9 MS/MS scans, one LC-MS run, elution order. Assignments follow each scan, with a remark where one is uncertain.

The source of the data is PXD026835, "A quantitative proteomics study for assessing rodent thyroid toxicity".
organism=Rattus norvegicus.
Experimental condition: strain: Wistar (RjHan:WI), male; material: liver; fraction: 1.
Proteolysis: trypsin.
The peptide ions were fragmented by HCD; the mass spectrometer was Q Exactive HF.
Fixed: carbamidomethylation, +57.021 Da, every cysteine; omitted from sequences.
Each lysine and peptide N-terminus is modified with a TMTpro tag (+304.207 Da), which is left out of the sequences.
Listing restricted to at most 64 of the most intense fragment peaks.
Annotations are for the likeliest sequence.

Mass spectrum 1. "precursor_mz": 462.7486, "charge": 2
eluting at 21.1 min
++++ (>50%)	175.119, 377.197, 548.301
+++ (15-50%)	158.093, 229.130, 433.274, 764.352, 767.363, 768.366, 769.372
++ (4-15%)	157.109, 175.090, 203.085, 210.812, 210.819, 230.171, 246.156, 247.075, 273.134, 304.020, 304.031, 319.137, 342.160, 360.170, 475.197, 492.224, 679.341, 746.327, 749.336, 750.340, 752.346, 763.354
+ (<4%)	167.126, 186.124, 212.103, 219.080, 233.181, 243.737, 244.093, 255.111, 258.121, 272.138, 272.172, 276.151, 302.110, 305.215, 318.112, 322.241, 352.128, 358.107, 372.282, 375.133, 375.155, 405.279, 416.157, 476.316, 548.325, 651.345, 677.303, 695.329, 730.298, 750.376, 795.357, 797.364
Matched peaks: none made
Ranking: not identified

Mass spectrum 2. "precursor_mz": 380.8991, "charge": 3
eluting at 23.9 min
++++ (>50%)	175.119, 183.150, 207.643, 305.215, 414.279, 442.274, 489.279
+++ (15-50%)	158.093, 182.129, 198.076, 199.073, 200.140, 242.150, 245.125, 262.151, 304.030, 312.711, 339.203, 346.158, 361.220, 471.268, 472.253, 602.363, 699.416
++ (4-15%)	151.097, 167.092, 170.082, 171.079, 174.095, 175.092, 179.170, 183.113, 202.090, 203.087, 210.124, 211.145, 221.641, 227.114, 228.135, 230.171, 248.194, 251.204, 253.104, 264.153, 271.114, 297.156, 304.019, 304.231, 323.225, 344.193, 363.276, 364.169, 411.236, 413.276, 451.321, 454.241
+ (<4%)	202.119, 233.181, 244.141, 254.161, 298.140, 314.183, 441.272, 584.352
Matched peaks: {"y1-NH3+": 158.093, "y1+": 175.119, "internal PI-CO": 183.150, "internal QV-CO": 200.140, "internal PI": 211.145, "b1++": 221.641, "internal QV": 228.135, "internal IQ": 242.150, "y2-H2O+": 244.141, "y2-NH3+": 245.125, "y2+": 262.151, "cleaved tag": 305.215, "internal PIQ": 339.203, "y3-NH3+": 344.193, "y3+": 361.220, "a1+": 414.279, "b1+": 442.274, "y4-H2O+": 471.268, "y4-NH3+": 472.253, "y4+": 489.279, "y5-H2O+": 584.352, "y5+": 602.363, "y6+": 699.416}
Ranking: {"HPIQVSR": 0.98}

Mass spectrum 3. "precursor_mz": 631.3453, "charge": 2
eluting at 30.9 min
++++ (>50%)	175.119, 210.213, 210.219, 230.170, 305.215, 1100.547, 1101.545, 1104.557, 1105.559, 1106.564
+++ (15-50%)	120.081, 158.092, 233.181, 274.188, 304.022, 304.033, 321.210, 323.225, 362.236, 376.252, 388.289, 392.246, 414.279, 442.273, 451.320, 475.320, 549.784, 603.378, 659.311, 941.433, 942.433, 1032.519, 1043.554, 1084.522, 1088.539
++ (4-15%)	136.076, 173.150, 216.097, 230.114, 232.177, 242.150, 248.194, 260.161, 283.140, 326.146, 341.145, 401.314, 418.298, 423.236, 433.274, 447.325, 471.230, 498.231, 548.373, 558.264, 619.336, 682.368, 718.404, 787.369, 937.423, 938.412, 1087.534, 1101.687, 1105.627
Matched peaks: none made
Ranking: not identified

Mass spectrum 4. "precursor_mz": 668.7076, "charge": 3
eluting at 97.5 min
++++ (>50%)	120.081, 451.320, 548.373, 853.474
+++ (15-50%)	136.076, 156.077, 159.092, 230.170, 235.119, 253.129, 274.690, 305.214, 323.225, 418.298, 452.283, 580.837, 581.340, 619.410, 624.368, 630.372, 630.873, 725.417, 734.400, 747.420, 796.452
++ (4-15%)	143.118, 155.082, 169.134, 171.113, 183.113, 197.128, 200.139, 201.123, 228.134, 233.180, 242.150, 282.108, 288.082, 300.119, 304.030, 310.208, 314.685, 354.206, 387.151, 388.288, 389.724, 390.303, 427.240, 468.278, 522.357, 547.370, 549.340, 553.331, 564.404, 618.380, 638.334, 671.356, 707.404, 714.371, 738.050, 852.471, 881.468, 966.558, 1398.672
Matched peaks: none made
Ranking: not identified

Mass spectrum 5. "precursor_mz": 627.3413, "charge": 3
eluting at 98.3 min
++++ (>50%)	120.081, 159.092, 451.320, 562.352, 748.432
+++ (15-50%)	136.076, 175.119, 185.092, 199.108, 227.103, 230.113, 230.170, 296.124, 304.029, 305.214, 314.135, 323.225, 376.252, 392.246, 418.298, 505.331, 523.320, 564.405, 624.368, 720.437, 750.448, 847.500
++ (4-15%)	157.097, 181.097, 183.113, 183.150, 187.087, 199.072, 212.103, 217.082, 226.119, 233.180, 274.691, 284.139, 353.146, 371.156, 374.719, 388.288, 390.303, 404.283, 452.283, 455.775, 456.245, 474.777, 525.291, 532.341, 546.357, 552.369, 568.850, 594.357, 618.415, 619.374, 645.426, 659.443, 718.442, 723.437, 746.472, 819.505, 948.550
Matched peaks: none made
Ranking: none found

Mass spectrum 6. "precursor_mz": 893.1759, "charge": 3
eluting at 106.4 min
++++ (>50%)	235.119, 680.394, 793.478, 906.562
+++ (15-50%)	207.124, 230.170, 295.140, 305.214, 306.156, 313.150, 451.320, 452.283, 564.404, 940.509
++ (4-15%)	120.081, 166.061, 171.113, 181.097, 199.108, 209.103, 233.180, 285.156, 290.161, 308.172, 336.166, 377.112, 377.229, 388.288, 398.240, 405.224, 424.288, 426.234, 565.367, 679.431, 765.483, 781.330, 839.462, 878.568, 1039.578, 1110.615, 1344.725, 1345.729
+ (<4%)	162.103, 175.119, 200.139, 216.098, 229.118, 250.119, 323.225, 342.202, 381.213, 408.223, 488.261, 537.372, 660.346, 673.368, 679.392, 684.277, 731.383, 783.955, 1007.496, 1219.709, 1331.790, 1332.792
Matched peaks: none made
Ranking: unidentified

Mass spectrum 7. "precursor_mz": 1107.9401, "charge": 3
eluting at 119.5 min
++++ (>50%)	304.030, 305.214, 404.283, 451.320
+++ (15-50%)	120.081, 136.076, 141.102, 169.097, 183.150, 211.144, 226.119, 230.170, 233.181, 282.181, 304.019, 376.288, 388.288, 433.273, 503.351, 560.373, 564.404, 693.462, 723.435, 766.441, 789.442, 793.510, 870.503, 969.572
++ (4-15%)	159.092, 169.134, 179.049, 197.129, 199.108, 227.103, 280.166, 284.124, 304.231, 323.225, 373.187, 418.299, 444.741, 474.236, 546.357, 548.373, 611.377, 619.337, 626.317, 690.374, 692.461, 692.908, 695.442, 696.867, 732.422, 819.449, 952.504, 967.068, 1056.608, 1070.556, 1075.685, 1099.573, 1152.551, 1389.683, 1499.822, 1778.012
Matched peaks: none made
Ranking: no peptide assigned

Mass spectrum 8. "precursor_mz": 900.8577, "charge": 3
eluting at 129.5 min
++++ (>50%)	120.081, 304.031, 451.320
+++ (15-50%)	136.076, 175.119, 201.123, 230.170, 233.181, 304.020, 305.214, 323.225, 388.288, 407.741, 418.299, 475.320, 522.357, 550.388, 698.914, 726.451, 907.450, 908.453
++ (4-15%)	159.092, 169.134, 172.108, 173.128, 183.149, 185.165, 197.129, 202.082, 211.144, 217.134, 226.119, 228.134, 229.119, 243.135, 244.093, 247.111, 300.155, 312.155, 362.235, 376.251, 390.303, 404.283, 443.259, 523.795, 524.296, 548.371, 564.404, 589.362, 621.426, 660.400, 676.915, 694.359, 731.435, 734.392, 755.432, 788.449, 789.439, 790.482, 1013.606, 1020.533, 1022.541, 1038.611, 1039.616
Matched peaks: none made
Ranking: no reliable match

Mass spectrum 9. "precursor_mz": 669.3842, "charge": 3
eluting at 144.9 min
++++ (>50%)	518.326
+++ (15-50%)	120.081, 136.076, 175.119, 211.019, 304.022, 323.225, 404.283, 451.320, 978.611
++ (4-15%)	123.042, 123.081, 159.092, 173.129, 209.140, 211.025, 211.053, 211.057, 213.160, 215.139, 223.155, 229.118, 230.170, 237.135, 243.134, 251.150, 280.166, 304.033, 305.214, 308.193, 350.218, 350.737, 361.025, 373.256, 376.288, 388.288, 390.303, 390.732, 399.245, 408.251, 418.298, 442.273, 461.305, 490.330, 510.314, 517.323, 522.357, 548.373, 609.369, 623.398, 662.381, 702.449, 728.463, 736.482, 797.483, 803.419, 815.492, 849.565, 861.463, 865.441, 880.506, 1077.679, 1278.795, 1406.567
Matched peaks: none made
Ranking: none found
Part of the spectrum fits: VNPLSLVEIILHVVR [z=3] - y1+ 175.119, y3+ 373.256, y4+ 510.314, b2+ 518.326, y5+ 623.398, b4+ 728.463, y6+ 736.482, b5+ 815.492, y7+ 849.565, y8+ 978.611, y9+ 1077.679